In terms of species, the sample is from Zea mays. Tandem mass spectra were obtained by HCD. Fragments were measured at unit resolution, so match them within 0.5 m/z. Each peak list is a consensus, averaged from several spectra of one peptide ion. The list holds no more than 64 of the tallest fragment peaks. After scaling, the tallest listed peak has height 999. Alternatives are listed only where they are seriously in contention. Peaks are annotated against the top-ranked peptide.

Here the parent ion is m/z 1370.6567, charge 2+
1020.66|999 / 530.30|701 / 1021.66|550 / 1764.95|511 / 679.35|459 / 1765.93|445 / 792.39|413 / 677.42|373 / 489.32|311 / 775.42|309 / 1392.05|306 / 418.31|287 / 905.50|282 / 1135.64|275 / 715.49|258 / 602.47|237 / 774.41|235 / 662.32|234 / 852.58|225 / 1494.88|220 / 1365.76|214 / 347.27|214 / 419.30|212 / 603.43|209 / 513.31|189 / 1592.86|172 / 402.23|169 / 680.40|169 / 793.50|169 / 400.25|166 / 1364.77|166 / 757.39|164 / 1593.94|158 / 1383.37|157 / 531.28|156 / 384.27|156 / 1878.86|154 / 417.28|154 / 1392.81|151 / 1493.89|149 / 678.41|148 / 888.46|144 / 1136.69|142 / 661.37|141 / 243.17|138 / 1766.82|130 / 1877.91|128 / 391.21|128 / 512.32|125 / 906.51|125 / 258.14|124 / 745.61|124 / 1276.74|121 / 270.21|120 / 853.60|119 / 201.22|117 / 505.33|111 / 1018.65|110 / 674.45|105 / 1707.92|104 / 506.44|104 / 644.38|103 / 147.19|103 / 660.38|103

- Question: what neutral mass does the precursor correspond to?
  Using (m/z − 1.00728) × 2, the mass is 2739.299 Da.

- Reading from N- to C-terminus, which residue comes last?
  Lysine (K)

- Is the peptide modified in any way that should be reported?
  None to report.

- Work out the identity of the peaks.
  147.19 = y1+; 347.27 = y3+; 418.31 = y4+; 489.32 = y5+; 602.47 = y6+; 715.49 = y7+; 852.58 = y8+; 1020.66 = y10+; 1135.64 = y11+; 1364.77 = y13+; 1493.89 = y14+; 1592.86 = y15+; 1707.92 = y16+; 1764.95 = y17+; 1877.91 = y18+; 258.14 = y2-H2O+; 400.25 = y4-H2O+; 905.50 = y9-H2O+; 853.60 = y8+ 13C; 906.51 = y9-H2O+ 13C; 1021.66 = y10+ 13C; 1136.69 = y11+ 13C; 1593.94 = y15+ 13C; 1765.93 = y17+ 13C; 1878.86 = y18+ 13C

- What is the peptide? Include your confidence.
  ASSNQFDLLGDVENDDPAHLLAAAEK
Assignment confidence: 99%

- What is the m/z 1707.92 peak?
  The m/z 1707.92 peak is y16+, meaning the last 16 residues (DVENDDPAHLLAAAEK), charge 1+.

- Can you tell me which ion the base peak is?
  That peak, m/z 1020.66, is y10+: the last 10 residues (PAHLLAAAEK), charge 1+.

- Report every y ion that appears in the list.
  y1, y3, y4, y5, y6, y7, y8, y10, y11, y13, y14, y15, y16, y17 and y18.